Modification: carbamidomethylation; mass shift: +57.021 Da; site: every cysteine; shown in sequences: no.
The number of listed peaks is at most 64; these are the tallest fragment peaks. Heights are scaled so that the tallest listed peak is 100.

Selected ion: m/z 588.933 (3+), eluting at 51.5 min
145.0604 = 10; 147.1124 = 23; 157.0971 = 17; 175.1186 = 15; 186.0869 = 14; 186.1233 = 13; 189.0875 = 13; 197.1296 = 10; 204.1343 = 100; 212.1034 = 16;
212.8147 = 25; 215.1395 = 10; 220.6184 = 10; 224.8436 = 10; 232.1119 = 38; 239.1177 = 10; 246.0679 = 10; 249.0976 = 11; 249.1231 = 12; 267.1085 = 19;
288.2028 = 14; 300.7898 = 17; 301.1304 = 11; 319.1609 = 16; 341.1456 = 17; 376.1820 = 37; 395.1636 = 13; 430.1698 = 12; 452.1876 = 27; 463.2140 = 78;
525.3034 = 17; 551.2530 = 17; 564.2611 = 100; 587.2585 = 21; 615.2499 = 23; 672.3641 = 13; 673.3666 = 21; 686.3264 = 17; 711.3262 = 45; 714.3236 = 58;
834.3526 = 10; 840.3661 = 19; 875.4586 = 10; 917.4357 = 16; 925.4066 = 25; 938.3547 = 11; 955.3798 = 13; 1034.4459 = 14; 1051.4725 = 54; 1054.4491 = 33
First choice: VGQEHYPNEFTSGDGK
How sure: 99%
Calculated monoisotopic mass: 1763.7751 Da
Intensity explained: 75%
Bond coverage: 11 of 15
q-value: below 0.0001
Measured neutral mass: 1763.777 Da
Order not shown by the fragments: V1-G2, Q3-H5, P7-N8
Labelled peaks:
145.0604 = 10 internal SG; 147.1124 = 23 y1; 157.0971 = 17 b2; 175.1186 = 15 ?; 186.0869 = 14 internal GQ; 186.1233 = 13 y2-H2O; 189.0875 = 13 internal TS; 197.1296 = 10 ?; 204.1343 = 100 y2; 212.1034 = 16 internal PN;
212.8147 = 25 ?; 215.1395 = 10 ?; 220.6184 = 10 ?; 224.8436 = 10 ?; 232.1119 = 38 y5²⁺; 239.1177 = 10 ?; 246.0679 = 10 ?; 249.0976 = 11 internal EH-H2O; 249.1231 = 12 internal FT; 267.1085 = 19 internal EH;
288.2028 = 14 ?; 300.7898 = 17 ?; 301.1304 = 11 internal HY; 319.1609 = 16 y3; 341.1456 = 17 internal PNE; 376.1820 = 37 y4; 395.1636 = 13 internal QEH; 430.1698 = 12 internal EHY; 452.1876 = 27 internal GQEH; 463.2140 = 78 y5;
525.3034 = 17 ?; 551.2530 = 17 b5; 564.2611 = 100 y6; 587.2585 = 21 ?; 615.2499 = 23 ?; 672.3641 = 13 ?; 673.3666 = 21 ?; 686.3264 = 17 a6; 711.3262 = 45 y7; 714.3236 = 58 b6;
834.3526 = 10 ?; 840.3661 = 19 y8; 875.4586 = 10 ?; 917.4357 = 16 ?; 925.4066 = 25 b8; 938.3547 = 11 ?; 955.3798 = 13 ?; 1034.4459 = 14 y10-NH3; 1051.4725 = 54 y10; 1054.4491 = 33 b9

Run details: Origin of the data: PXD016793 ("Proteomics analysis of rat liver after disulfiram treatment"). Sample from Rattus norvegicus. Sample details: strain: Sprague-Dawley; material: liver; treatment: disulfiram; dose: 100 mg/kg body weight; medium: standard diet; time: 12 weeks. The digest was prepared with trypsin. Fragmentation was carried out by HCD, with Q Exactive as the instrument.